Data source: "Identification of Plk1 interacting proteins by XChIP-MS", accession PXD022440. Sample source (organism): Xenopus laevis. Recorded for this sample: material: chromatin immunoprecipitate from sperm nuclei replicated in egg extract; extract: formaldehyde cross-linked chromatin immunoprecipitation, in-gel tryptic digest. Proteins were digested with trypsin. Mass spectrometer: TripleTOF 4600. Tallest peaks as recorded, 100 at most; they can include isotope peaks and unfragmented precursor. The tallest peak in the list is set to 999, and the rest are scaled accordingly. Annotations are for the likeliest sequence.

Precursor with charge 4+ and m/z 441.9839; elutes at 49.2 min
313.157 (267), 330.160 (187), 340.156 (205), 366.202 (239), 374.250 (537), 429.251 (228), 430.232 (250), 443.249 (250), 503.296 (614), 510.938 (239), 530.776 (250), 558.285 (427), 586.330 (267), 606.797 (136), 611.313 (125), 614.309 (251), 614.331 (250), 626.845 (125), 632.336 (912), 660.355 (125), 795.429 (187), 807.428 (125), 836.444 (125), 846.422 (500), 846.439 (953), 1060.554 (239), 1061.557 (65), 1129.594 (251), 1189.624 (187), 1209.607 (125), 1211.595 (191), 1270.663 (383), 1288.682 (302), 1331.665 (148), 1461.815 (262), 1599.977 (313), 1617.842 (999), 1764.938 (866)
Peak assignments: 374.25 y3 | 503.30 y4 | 632.34 y5 | 366.20 y6++ | 846.44 y7 | 1060.55 y9 | 530.78 y9++ | 1189.62 y10 | 1288.68 y11 | 430.23 y11+++ | 510.94 y13+++ | 1617.84 y14 | 614.33 y5-H2O | 1270.66 y11-H2O | 558.29 b10-H2O++ | 443.25 internal VETI | 1061.56 y9 13C
Call: FSNKVETIDVEEAKR
Confidence in the match: secure, 99%
Elemental formula: C76H125N21O27
Calculated monoisotopic mass: 1763.9054 Da
Share of listed intensity explained: 59%
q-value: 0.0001
Protein match: DNA replication licensing factor mcm4-B (mcm4-b, P30664)
Species: Xenopus laevis
Residues whose order the peaks leave open: N3-K4, T7-I8, A13-R15